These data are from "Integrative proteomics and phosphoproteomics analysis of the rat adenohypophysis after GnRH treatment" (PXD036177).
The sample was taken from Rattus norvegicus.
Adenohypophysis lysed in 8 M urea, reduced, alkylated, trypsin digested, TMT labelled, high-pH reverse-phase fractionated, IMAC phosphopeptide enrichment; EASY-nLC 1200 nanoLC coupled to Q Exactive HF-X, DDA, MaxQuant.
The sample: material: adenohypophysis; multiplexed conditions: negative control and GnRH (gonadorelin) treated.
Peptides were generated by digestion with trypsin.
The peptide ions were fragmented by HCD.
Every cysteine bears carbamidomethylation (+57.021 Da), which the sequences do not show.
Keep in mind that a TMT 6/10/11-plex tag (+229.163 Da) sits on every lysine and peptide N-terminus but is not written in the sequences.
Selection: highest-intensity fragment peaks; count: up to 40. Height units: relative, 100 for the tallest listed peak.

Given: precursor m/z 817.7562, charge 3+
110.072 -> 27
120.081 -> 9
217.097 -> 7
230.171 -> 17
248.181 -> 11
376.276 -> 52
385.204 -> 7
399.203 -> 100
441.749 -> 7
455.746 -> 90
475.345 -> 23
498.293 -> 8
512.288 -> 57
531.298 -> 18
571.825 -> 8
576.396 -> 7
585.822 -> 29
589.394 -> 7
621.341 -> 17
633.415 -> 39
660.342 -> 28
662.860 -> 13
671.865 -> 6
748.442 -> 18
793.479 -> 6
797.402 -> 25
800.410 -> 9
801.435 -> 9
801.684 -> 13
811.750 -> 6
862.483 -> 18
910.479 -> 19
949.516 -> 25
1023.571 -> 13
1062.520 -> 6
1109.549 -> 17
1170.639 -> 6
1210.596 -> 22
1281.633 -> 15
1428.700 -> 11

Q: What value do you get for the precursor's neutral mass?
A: Using (m/z − 1.00728) × 3, the mass is 2450.247 Da.

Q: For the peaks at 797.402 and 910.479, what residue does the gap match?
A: The two peaks differ by 113.077; this matches leucine or isoleucine (L/I), residue mass 113.084.

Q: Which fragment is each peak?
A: imm(H) (110.072) | imm(F) (120.081) | intact tag (230.171) | y1 (376.276) | b5++ (399.203) | b6++ (455.746) | y2 (475.345) | b7++ (512.288) | b3 (531.298) | y3 (576.396) | b8++ (585.822) | b9++ (621.341) | y4 (633.415) | b4 (660.342) | b10-H2O++ (662.860) | b10++ (671.865) | y5 (748.442) | b5 (797.402) | prec-H2O+++ (811.750) | y6 (862.483) | b6 (910.479) | y7 (949.516) | b7 (1023.571) | y8 (1109.549) | b8 (1170.639) | y9 (1210.596) | y10 (1281.633) | y11 (1428.700)

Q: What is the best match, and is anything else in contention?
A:
* VSDEHLLFATCSNDGTVK	99%

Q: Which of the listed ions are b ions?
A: b3, b4, b5, b6, b7, b8, b9 and b10.